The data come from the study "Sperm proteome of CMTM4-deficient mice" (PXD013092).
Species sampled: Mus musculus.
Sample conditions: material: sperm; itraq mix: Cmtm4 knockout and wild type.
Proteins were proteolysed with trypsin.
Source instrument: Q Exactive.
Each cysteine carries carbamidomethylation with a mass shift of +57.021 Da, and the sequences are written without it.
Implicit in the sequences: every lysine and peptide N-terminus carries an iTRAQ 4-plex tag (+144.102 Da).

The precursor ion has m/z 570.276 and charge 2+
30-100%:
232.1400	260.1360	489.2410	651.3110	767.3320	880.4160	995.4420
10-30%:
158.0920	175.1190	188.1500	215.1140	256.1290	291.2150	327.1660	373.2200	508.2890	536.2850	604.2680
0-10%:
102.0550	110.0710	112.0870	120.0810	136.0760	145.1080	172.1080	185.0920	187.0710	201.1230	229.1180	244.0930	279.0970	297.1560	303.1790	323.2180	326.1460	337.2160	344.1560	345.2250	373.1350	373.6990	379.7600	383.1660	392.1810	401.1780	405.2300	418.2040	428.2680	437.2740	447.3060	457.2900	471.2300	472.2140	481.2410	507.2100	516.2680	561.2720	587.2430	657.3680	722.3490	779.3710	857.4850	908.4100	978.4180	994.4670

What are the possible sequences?
DLYDAGEGR
P(correct): 0.99
Next best: nothing close

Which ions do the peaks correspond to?
- imm. E, 102.0550
- imm. R-NH3, 112.0870
- imm. Y, 136.0760
- intact tag, 145.1080
- y1-NH3, 158.0920
- y1, 175.1190
- DA internal, 187.0710
- y2-NH3, 215.1140
- y2, 232.1400
- DAG internal, 244.0930
- b1, 260.1360
- YD internal, 279.0970
- y3-NH3, 344.1560
- a2, 345.2250
- DAGE internal, 373.1350
- b2, 373.2200
- LYD internal, 392.1810
- y4-NH3, 401.1780
- y4, 418.2040
- y5-H2O, 471.2300
- y5-NH3, 472.2140
- y5, 489.2410
- a3, 508.2890
- b3, 536.2850
- precursor-H2O^2+, 561.2720
- y6-NH3, 587.2430
- y6, 604.2680
- b4, 651.3110
- b5, 722.3490
- y7, 767.3320
- b6, 779.3710
- y8, 880.4160
- b7, 908.4100